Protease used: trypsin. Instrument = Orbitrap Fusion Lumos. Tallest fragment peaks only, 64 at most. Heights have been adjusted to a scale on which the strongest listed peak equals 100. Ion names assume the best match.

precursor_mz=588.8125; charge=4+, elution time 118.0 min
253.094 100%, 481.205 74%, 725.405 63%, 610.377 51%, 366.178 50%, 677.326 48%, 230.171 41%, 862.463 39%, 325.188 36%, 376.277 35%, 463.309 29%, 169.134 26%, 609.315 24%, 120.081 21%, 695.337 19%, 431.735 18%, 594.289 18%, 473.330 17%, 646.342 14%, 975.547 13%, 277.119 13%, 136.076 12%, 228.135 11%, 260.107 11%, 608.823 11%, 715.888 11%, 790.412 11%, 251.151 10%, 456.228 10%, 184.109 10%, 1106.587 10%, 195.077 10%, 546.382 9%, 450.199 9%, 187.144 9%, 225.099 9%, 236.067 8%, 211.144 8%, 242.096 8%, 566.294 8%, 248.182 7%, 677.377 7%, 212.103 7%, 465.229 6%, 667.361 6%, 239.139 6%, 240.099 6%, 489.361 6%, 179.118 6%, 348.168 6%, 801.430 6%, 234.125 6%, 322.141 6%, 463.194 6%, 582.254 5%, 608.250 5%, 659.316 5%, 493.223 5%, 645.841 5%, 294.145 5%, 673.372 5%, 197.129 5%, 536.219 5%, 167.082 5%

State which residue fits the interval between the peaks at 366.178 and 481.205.
The interval measures 115.027 and matches aspartate (D), residue mass 115.027.

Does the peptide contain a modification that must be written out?
Yes. What should be reported: a TMT 6/10/11-plex tag on K18.

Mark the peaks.
376.277 = y1 +K[+229.1629] | 463.309 = y2 +S | 610.377 = y3 +F | 725.405 = y4 +D | 862.463 = y5 +H | 431.735 = y5^2 | 975.547 = y6 +L | 1106.587 = y7 +M | 667.361 = y9^2 +VQ | 715.888 = y10^2 +P | 253.094 = b2 +DH | 366.178 = b3 +I | 481.205 = b4 +D | 594.289 = b5 +I | 695.337 = b6 +T | 608.823 = y8-18^2 | 609.315 = y8-17^2 | 463.194 = b4-18 | 677.326 = b6-18 | 790.412 = b7-18 | 225.099 = a2 | 566.294 = a5 | 169.134 = PV-28 internal | 184.109 = NP-28 internal | 197.129 = PV internal | 212.103 = NP internal | 228.135 = IN internal | 251.151 = HI internal | 260.107 = QM internal | 325.188 = INP internal | 456.228 = PVQM internal | 120.081 = imm(F) | 230.171 = intact tag

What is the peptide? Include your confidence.
DHIDITINPVQMLHDFSK[+229.1629] (0.99)

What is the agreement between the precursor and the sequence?
m/z (calc) = 588.8109; error = +2.6 ppm.